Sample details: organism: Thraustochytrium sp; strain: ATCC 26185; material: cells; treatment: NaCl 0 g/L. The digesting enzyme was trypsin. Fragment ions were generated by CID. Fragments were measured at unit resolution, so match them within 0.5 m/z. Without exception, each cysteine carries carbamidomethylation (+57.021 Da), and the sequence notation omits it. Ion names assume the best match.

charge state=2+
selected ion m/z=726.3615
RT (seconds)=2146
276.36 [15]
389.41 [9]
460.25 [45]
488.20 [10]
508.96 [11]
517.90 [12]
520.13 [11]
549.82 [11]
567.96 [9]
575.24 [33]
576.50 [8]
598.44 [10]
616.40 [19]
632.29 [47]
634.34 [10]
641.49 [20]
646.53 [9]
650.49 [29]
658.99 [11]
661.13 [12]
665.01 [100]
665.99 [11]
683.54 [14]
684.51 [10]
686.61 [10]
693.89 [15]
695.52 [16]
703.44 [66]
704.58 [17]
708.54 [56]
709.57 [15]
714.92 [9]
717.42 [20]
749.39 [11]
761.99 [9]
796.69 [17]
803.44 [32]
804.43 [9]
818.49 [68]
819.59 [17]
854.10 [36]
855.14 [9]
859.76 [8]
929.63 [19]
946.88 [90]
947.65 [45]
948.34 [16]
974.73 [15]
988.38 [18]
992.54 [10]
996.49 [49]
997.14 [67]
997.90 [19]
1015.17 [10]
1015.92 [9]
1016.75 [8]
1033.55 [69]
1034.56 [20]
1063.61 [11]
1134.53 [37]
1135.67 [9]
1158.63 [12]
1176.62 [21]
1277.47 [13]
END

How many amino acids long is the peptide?
The peptide is 14 residues long.

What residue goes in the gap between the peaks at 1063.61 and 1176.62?
It works out to 113.01, which fits leucine or isoleucine (L/I) (residue mass 113.08).

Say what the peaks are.
* 276.36 = y2 +TR
* 389.41 = y3 +L
* 460.25 = y4 +A
* 575.24 = y5 +D
* 646.53 = y6 +A
* 703.44 = y7 +G
* 818.49 = y8 +D
* 1033.55 = y10 +SQ
* 1134.53 = y11 +T
* 567.96 = y11(2+)
* 641.49 = y12(2+) +F
* 634.34 = b6
* 749.39 = b7 +D
* 992.54 = b10 +GAD
* 1063.61 = b11 +A
* 1176.62 = b12 +L
* 616.40 = b6-H2O
* 1158.63 = b12-H2O
* 717.42 = parent-H2O(2+)
* 704.58 = y7 isotope
* 819.59 = y8 isotope
* 1034.56 = y10 isotope
* 1135.67 = y11 isotope

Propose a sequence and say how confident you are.
LGFTSQDGADALTR, confident

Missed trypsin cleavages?
Zero.

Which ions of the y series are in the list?
y2, y3, y4, y5, y6, y7, y8, y10, y11 and y12.

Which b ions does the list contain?
b6, b7, b10, b11 and b12.

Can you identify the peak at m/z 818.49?
m/z 818.49 is labelled y8, which refers to the last 8 residues (DGADALTR), charge 1+.